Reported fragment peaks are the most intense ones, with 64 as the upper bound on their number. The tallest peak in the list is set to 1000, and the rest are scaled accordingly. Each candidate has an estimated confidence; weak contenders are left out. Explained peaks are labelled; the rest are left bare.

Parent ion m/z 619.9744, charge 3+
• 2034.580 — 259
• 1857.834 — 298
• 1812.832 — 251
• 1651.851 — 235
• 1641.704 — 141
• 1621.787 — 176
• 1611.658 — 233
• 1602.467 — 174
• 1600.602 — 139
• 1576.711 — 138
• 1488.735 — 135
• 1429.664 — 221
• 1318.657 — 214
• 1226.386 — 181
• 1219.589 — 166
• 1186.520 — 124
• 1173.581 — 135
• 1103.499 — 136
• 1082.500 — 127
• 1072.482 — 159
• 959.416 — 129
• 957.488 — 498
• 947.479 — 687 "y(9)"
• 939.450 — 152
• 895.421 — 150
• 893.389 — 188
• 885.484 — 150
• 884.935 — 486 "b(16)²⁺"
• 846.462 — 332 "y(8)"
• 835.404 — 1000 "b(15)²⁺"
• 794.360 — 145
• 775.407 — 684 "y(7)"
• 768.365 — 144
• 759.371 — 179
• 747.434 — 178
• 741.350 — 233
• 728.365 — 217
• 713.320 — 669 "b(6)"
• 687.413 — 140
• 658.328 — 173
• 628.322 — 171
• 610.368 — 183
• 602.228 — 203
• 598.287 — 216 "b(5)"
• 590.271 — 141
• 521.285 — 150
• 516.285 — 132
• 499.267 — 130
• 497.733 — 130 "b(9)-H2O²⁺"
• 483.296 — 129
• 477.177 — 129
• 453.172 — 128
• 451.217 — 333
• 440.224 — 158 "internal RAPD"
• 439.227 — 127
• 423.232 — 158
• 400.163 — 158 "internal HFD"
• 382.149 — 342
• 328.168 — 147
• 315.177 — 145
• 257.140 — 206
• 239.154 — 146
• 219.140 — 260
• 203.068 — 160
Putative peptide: VDVHFDPTTAFRAPDVA
Confidence: 0.90
Monoisotopic mass: 1856.9057 Da
Share of listed intensity explained: 31%
Bond coverage: 7 of 16
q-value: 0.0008
Source protein: Agrin (AGRN, O00468)
Residues: 1204-1220
Observed mass: 1856.901 Da
Stretches of unproven order: V1-F5, P7-T8, F11-D15

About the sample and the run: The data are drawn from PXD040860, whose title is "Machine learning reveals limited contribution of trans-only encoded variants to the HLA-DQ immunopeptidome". Taxon: Homo sapiens. Conditions of this sample: run type: fraction series; strain: IHW09052; material: HLA-homozygous B lymphoblastoid cells; medium: RPMI with 15% fetal bovine serum and sodium pyruvate; extract: HLA-DQ-bound peptides (SPVL3 antibody affinity eluate); fraction: RP-HPLC fraction 22. Prep note: protease digestion skipped. What were the spectra measured on? TripleTOF 5600.